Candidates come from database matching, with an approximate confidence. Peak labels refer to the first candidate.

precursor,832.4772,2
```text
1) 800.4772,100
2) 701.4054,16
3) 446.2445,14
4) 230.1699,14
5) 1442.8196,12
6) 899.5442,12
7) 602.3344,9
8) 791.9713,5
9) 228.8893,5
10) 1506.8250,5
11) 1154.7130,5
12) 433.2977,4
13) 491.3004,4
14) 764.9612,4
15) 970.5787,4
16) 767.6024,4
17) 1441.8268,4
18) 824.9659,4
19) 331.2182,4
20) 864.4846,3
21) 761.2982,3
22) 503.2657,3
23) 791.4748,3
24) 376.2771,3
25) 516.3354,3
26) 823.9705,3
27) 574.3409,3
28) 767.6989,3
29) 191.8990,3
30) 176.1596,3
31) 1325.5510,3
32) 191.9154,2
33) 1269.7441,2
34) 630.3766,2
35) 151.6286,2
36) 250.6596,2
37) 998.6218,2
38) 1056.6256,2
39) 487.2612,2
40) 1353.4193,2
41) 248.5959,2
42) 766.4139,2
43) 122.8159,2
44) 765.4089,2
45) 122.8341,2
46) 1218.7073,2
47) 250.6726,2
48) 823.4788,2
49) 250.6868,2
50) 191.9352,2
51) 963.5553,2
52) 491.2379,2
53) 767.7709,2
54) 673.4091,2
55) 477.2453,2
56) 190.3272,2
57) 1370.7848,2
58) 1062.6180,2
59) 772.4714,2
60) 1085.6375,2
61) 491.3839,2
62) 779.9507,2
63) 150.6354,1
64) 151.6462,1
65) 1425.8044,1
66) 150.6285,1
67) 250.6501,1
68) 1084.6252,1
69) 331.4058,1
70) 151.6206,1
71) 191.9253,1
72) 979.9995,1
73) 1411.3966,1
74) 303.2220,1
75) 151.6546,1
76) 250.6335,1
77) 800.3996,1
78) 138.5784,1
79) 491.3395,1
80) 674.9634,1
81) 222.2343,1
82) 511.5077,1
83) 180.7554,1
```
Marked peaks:
y1 376.2771
y2 433.2977
y5 765.4089
y6 864.4846
y7 963.5553
y8 1062.6180
y10 1218.7073
b1 331.2182
b2 446.2445
b3 503.2657
b4 602.3344
b5 701.4054
b6 800.4772
b7 899.5442
b8 970.5787
b9 1084.6252
y3-CH4SO 516.3354
y4-CH4SO 630.3766
y8-CH4SO 998.6218
y10-CH4SO 1154.7130
y11-CH4SO 1269.7441
a1 303.2220
a4 574.3409
a5 673.4091
a9 1056.6256
p-H2O++ 823.4788
p-NH3++ 823.9705
tag ion 230.1699
b9 iso1 1085.6375
Proposed sequence: (tmt)-TDGVVVVANM(ox)GK(tmt)
Assignment confidence: 99%
PTMs: a TMT 6/10/11-plex tag on the N-terminus, oxidation on M10 and a TMT 6/10/11-plex tag on K12; Elemental formula: C66[13C]8H128N16[15N]2O22S; Matched intensity: 64%; Cleavages seen: 11 of 11; Residues the ladder does not order: none

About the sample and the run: This sample is of Lacticaseibacillus rhamnosus origin. Experimental condition: strain: BS-Pro-8 (KCTC 15876BP); material: bacterial vesicles (extracellular vesicles and cell-derived vesicles, pooled); method: TMT 6-plex, nano-LC C18, Orbitrap Exploris 480; tmt channels: extracellular vesicles and cell-derived vesicles. Digestion enzyme: trypsin. The method of fragmentation was HCD.